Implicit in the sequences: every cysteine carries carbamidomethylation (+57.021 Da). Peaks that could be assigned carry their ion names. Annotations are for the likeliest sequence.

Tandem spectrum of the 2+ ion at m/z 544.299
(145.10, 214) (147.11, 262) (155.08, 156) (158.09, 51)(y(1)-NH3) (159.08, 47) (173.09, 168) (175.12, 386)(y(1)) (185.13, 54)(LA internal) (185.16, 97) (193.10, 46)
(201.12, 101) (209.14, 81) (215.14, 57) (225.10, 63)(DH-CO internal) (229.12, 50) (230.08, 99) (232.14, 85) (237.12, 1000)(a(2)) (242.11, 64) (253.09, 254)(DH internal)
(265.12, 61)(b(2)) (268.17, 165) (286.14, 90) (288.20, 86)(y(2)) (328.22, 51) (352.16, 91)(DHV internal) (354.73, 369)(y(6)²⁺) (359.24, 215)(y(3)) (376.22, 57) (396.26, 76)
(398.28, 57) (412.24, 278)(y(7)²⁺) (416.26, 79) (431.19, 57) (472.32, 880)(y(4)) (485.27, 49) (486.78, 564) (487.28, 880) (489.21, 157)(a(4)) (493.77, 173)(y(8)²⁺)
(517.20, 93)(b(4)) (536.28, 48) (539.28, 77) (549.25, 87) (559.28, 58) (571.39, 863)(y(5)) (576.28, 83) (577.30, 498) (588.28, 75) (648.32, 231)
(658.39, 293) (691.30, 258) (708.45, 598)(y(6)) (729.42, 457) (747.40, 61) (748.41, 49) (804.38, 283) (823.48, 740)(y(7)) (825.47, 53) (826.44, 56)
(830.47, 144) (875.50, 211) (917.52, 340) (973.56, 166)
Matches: {"TYDHVLALR": "99%"}
PTMs: none; Molecular formula: C49H78N14O14; Bond coverage: 8 of 8; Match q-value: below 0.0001; Source protein: GMP synthase [glutamine-hydrolyzing] (guaA, Q6MLD2); Protein positions: 446-454

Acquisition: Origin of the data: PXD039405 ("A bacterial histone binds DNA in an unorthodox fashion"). Cleaved with trypsin. The spectra were recorded with HCD fragmentation.